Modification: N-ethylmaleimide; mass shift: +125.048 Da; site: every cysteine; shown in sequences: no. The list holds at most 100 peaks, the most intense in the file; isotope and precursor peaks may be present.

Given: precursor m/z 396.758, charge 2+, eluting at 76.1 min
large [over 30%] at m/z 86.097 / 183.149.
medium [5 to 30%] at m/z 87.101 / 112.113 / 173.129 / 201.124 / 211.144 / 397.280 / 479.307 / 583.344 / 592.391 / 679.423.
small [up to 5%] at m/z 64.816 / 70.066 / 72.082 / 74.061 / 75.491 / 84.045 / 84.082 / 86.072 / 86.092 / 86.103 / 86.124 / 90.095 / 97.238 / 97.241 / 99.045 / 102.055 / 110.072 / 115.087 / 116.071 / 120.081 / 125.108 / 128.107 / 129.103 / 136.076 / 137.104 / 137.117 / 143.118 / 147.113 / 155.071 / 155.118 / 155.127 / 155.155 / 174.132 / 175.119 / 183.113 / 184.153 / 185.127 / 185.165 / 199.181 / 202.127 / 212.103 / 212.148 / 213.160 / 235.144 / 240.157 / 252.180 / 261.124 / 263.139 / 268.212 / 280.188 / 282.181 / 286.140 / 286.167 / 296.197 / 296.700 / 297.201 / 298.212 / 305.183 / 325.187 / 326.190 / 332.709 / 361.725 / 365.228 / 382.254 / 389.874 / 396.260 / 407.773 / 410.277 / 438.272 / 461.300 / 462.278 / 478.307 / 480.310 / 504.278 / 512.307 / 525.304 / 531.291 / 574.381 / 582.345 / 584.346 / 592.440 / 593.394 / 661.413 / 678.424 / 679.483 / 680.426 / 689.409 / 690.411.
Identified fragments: 70.066: imm(P) | 86.097: imm(L/I) | 87.101: imm(L/I) isotope | 137.117: y_1-H2O | 155.127: y_1 | 173.129: a_2 | 174.132: a_2 isotope | 183.113: b_2-H2O | 183.149: internal LP-CO | 184.153: internal LP-CO isotope | 201.124: b_2 | 202.127: b_2 isotope | 211.144: internal LP | 212.103: internal PN | 212.148: internal LP isotope | 240.157: y_4++ | 268.212: y_2 | 296.197: b_3-H2O | 297.201: b_3-H2O isotope | 325.187: internal LPN | 326.190: internal LPN isotope | 365.228: y_3-NH3 | 382.254: y_3 | 438.272: internal LPNI | 461.300: y_4-H2O | 462.278: y_4-NH3 | 479.307: y_4 | 480.310: y_4 isotope | 525.304: b_5 | 592.391: y_5 | 593.394: y_5 isotope | 661.413: y_6-H2O | 679.423: y_6 | 680.426: y_6 isotope
Match: LSLPNIK[Label:13C(6)15N(2)]
Certainty: 99%
Molecular formula: C30[13C]6H65N7[15N]2O10 | Intensity explained: 73% | Bond coverage: 6 of 6 | From protein: Eukaryotic translation initiation factor 3 subunit D-1 (eIF3d1, Q9VCK0) | Position in protein: 188-194 | Species: Drosophila melanogaster

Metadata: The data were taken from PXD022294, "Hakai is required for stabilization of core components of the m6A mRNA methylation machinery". Organism of origin: Drosophila melanogaster. The sample: strain: S2R+; material: cells; silac mix: Hakai knockdown (heavy) vs lacZ control knockdown (light), forward. Protein cleavage by trypsin. Measured on Q Exactive Plus (HCD).